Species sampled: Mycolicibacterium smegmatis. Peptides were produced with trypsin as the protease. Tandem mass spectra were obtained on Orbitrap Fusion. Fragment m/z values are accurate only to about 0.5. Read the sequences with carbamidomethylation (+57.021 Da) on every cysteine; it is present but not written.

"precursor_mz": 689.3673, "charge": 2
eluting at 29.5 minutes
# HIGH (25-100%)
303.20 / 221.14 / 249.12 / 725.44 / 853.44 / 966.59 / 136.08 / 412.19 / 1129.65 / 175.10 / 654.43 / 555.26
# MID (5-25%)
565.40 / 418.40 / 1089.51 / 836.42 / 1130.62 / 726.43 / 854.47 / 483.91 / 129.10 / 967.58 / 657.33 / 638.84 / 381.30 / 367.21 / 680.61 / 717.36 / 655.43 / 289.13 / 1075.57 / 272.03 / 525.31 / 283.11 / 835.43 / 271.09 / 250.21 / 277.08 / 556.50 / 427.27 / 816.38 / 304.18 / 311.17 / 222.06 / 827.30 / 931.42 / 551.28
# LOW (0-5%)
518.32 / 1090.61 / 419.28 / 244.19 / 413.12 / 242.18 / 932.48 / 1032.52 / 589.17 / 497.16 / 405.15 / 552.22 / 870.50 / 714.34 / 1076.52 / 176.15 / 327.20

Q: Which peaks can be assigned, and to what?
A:
175.10	y1 +R
303.20	y2 +K
555.26	y4 +HD
654.43	y5 +V
725.44	y6 +A
853.44	y7 +Q
427.27	y7++
966.59	y8 +L
483.91	y8++
1129.65	y9 +Y
565.40	y9++
638.84	y10++ +F
249.12	b2 +TF
412.19	b3 +Y
525.31	b4 +L
1075.57	b9
835.43	y7-H2O
836.42	y7-NH3
221.14	a2
418.40	y7-H2O++ or y3
136.08	immonium Y
413.12	b3 M+1
655.43	y5 M+1
726.43	y6 M+1
854.47	y7 M+1
967.58	y8 M+1
1076.52	b9 M+1
1130.62	y9 M+1

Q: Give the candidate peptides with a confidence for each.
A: TFYLQAVHDKR [99%]

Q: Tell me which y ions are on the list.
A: y1, y2, y4, y5, y6, y7, y8, y9 and y10.

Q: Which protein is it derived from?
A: DUF3090 domain-containing protein (MSMEI_4094, I7G4K0), residues 26 to 36.

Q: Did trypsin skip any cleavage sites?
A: The chain stayed uncut after K10, which makes 1.